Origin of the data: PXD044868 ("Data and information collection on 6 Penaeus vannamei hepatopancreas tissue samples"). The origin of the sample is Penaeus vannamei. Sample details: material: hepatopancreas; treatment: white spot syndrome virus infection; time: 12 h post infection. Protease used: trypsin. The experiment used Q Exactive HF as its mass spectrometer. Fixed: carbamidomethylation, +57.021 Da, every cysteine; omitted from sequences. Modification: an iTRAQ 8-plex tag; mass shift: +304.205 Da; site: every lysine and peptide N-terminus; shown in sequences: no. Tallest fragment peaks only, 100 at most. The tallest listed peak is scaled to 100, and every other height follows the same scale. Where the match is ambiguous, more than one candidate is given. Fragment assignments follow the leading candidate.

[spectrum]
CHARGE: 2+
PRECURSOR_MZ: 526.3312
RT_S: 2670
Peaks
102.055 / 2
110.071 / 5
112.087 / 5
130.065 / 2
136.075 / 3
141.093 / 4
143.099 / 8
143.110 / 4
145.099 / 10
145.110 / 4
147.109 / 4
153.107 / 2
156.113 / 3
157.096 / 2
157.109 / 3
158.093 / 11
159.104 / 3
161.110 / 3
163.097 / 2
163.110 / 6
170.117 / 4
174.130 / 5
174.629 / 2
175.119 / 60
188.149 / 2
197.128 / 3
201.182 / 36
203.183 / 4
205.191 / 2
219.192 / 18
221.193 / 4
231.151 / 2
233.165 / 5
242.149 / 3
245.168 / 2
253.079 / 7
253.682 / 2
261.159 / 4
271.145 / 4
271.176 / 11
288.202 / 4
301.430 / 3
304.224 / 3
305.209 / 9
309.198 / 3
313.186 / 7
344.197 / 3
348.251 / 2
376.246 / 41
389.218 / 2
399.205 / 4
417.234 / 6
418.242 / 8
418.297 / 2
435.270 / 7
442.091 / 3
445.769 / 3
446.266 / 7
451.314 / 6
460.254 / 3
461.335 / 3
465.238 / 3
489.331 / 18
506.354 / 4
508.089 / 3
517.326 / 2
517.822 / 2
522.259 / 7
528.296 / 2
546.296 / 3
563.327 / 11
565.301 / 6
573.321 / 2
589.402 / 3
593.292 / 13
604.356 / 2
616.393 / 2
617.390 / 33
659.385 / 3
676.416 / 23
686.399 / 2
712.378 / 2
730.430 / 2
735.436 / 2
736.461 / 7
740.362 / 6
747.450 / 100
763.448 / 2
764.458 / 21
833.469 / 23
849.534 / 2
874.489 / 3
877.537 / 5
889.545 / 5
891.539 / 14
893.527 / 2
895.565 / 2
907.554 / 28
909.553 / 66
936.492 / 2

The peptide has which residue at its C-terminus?
Arginine, symbol R.

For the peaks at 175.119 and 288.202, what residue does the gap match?
Taking the difference yields 113.083, in agreement with leucine or isoleucine (L/I), residue mass 113.084.

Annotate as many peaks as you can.
175.119 is y1; 288.202 is y2; 435.270 is y3; 563.327 is y5; 676.416 is y6; 376.246 is b1; 489.331 is b2; 617.390 is b4; 764.458 is b5; 877.537 is b6; 157.109 is y1-H2O; 158.093 is y1-NH3; 271.176 is y2-NH3; 418.242 is y3-NH3; 546.296 is y5-NH3; 659.385 is y6-NH3; 348.251 is a1; 461.335 is a2; 736.461 is a5; 517.326 is p-H2O++; 517.822 is p-NH3++; 242.149 is int IGA; 389.218 is int IGAF; 112.087 is immonium R-NH3

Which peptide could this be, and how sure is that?
1. AIGAFLR (95%)